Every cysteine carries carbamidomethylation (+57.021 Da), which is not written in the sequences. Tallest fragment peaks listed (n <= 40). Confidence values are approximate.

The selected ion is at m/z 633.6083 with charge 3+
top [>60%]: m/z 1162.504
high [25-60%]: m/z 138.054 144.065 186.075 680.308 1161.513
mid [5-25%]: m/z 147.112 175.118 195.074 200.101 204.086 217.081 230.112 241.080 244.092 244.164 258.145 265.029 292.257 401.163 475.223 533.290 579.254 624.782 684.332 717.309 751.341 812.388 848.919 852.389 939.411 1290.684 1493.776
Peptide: TQADSEAQESTATSDETK
Confidence: 0.90
Other contenders: none
Modified residues: none; Elemental formula: C73H119N21O38; Matched intensity: 18%; Measured neutral mass: 1897.803 Da; Order taken from the database: T1-Q2, A3-E9, S14-T17
Interpreted peaks: 147.11 is y1; 230.11 is b2; 579.25 is y5; 680.31 is y6; 751.34 is y7; 852.39 is y8; 939.41 is y9

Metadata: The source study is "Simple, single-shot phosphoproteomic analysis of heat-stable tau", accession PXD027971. Organisms in this study: Macaca mulatta and Rattus norvegicus. Recorded for this sample: material: dorsolateral prefrontal cortex; time: 19.5 years of age; age group: aged, low tau phosphorylation; extract: heat-stable fraction, total lysate (unenriched). Protein digestion was performed with trypsin. Mass spectrometer used: Q Exactive.